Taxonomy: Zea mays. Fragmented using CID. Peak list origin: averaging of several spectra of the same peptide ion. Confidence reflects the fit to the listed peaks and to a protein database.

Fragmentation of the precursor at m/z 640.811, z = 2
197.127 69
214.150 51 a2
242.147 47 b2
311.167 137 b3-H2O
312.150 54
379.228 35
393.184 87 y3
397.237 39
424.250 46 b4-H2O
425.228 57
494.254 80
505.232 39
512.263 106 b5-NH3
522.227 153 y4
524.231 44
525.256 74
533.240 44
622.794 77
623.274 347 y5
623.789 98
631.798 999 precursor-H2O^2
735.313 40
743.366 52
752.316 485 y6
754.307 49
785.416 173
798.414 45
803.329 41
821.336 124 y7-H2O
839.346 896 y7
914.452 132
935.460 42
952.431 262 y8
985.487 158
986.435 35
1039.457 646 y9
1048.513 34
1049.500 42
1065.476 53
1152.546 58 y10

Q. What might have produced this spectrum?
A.
  QLSLSETEMSR, probability 0.99

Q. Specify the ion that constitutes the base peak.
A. It is precursor-H2O^2 at m/z 631.798: the whole peptide after loss of water.

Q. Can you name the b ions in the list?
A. b2.

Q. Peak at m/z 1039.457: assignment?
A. m/z 1039.457 is identified as y9, representing the last 9 residues (SLSETEMSR), charge 1+.

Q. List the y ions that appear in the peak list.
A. y3, y4, y5, y6, y7, y8, y9 and y10.